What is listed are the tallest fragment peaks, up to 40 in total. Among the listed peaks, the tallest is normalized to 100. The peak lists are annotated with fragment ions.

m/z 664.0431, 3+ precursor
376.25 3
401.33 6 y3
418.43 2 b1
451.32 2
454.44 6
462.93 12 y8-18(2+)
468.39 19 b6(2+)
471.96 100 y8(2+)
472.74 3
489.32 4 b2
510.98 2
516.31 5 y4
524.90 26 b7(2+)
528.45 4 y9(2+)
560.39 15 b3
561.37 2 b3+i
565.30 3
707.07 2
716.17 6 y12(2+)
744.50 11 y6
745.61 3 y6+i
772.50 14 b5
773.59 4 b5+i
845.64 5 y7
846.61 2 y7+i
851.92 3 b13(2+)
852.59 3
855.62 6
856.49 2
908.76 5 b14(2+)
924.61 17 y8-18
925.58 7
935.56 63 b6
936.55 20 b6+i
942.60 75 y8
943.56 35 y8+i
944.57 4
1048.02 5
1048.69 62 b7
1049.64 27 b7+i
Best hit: [+304.2054]-IAAPDYIPTVEDILR - 99%
Precursor mass error: -0.7 ppm
Matched intensity: 92%
Protein match: Guanine nucleotide-binding protein G(z) subunit alpha (Gnaz, P19627)
Residues whose order the peaks leave open: P4-D5, V10-E11

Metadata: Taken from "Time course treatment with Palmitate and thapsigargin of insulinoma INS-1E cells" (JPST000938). Sample from Rattus rattus. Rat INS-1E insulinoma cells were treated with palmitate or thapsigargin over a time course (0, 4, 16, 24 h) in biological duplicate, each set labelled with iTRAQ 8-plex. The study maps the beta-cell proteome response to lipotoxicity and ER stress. The proteins were cleaved with trypsin. Acquired on LTQ Orbitrap Velos with CID. Fragment masses are of low resolution, good to about 0.5 m/z.